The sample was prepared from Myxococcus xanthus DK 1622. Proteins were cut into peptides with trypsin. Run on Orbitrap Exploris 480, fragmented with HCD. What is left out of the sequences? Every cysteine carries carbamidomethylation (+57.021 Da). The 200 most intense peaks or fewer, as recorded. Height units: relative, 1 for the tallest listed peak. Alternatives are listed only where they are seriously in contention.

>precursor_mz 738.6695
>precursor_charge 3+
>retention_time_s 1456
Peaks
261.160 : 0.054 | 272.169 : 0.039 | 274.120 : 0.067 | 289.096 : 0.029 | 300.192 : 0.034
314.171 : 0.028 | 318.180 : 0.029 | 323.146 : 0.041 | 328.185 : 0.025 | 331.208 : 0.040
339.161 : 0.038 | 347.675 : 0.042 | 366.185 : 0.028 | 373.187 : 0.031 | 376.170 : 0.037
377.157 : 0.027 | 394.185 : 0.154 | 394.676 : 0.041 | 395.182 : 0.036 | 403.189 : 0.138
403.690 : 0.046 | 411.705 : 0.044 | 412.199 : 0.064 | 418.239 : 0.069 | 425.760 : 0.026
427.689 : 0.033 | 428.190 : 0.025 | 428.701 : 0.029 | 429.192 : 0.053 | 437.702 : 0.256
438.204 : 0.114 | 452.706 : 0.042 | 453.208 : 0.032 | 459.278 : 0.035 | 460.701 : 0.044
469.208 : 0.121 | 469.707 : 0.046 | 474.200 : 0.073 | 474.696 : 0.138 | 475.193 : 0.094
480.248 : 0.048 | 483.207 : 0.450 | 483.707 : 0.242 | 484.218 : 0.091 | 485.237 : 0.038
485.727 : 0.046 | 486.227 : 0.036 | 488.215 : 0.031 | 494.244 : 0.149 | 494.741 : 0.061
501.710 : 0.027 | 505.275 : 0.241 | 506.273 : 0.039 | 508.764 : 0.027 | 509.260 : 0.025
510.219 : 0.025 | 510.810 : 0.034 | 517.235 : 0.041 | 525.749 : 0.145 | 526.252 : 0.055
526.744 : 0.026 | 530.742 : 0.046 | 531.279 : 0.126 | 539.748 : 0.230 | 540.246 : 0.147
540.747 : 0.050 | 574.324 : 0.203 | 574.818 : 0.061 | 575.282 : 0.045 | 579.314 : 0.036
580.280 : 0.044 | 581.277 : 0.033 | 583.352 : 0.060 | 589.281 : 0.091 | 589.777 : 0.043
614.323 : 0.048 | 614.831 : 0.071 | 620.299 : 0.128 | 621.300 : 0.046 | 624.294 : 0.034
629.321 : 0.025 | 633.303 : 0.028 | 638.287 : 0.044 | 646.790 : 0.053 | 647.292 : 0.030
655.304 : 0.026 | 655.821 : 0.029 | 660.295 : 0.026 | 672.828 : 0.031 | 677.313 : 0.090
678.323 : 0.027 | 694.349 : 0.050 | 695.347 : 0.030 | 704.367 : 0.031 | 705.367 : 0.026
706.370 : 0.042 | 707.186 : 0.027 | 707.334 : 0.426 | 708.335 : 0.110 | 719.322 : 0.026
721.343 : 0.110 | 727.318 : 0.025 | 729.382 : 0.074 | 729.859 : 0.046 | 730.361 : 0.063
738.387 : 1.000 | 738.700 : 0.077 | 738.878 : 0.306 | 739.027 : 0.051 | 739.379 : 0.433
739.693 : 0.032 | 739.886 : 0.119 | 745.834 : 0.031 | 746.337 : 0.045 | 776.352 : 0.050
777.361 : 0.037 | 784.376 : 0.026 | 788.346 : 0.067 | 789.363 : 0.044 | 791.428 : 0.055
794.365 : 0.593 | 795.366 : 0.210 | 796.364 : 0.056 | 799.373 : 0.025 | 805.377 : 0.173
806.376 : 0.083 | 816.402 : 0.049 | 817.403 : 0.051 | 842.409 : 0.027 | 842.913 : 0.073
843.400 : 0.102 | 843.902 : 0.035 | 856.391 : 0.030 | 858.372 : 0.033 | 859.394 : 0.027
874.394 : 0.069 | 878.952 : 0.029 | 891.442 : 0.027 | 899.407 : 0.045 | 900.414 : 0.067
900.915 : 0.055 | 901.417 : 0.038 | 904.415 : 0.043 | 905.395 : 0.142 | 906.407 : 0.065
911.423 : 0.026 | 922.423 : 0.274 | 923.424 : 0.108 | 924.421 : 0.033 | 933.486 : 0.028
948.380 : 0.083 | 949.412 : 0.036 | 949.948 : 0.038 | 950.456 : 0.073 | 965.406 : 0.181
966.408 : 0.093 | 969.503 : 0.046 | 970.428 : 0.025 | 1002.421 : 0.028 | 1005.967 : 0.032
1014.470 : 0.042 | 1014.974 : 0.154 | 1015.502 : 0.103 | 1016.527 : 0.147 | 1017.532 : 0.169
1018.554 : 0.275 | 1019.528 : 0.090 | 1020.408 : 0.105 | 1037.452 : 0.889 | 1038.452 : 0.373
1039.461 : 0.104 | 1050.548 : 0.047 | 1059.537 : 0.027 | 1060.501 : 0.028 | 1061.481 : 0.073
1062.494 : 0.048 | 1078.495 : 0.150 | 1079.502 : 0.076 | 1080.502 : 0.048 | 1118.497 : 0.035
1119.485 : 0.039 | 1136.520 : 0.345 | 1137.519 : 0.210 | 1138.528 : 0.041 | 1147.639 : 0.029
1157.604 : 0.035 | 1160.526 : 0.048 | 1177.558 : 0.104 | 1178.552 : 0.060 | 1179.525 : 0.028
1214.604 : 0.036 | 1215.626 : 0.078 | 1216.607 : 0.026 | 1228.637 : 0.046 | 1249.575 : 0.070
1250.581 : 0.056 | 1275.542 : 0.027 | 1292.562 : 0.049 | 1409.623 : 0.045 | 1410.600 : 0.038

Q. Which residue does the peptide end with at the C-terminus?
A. R = arginine.

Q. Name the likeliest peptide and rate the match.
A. QGHAPWQCLVDQSSDSSVGR [0.99]

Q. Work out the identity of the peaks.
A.
  274.120 int CL
  289.096 int QC
  323.146 b3
  328.185 int LVD
  331.208 y3
  339.161 b6++
  376.170 b4-H2O
  377.157 b4-NH3
  394.185 b4
  394.676 b7-NH3++
  403.189 b7++
  403.690 b7++ M+1
  412.199 int PWQ
  418.239 y4
  452.706 y9-H2O++
  453.208 y9-H2O++ M+1
  474.200 b8-H2O++
  474.696 b8-NH3++
  483.207 b8++
  483.707 b8++ M+1
  488.215 int CLVD
  505.275 y5
  510.219 y10-H2O++
  530.742 b9-H2O++
  539.748 b9++
  540.246 b9++ M+1
  540.747 b9++ M+2
  580.280 b10-H2O++
  589.281 b10++
  620.299 y6
  621.300 y6 M+1
  638.287 b11-NH3++
  646.790 b11++
  647.292 b11++ M+1
  660.295 b6-NH3
  677.313 b6
  678.323 b6 M+1
  707.334 y7
  708.335 y7 M+1
  745.834 b13-NH3++
  746.337 b13-NH3++ M+1
  776.352 y8-H2O
  777.361 y8-H2O M+1
  788.346 b7-NH3
  794.365 y8
  795.366 y8 M+1
  796.364 y8 M+2
  805.377 b7
  806.376 b7 M+1
  904.415 y9-H2O
  905.395 y9-NH3
  922.423 y9
  923.424 y9 M+1
  924.421 y9 M+2
  948.380 b8-NH3
  965.406 b8
  966.408 b8 M+1
  1005.967 y18-H2O++
  1014.974 y18++
  1037.452 y10
  1038.452 y10 M+1
  1039.461 y10 M+2
  1078.495 b9
  1079.502 b9 M+1
  1080.502 b9 M+2
  1118.497 y11-H2O
  1119.485 y11-NH3
  1136.520 y11
  1137.519 y11 M+1
  1138.528 y11 M+2
  1160.526 b10-NH3
  1177.558 b10
  1178.552 b10 M+1
  1275.542 b11-NH3
  1409.623 y13

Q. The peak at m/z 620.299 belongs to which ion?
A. What appears at m/z 620.299 is y6, namely the last 6 residues (DSSVGR), charge 1+.

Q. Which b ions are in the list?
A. b3, b4, b6, b7, b8, b9, b10 and b11.